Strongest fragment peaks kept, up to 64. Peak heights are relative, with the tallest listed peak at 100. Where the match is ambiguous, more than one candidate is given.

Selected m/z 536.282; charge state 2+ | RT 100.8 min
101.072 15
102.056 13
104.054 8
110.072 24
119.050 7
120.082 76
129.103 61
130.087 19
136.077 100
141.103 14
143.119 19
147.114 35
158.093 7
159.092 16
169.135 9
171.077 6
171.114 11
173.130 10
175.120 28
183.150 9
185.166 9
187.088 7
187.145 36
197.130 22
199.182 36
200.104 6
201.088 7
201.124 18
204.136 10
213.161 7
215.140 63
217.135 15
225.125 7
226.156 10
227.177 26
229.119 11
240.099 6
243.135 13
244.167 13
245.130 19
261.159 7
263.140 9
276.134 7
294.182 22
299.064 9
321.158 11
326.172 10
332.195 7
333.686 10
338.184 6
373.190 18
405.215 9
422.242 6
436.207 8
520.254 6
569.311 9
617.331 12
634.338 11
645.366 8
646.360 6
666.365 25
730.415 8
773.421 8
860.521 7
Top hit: ELYPFQFK (prob. 99%)
PTMs: none; Intensity explained: 48%; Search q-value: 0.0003; Species: Candida albicans; Observed mass: 1070.549 Da; Order taken from the database: E1-L2
Marked peaks:
ion	m/z
immonium Q	101.072
a1	102.056
immonium F	120.082
y1-18	129.103
y1-17	130.087
immonium Y	136.077
y1	147.114
a2	215.140
b2-18	225.125
b2	243.135
y2	294.182
y5^2+	333.686
internal-PFQ	373.190
y3-17	405.215
y3	422.242
internal-PFQF	520.254
y4	569.311
y5	666.365

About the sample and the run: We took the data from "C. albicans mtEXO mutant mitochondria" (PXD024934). Sample source (organism): Candida albicans. Recorded for this sample: material: isolated mitochondria; extract: FASP trypsin digest. The proteins were cleaved with trypsin. MS/MS on LTQ Orbitrap Elite, fragmentation by HCD.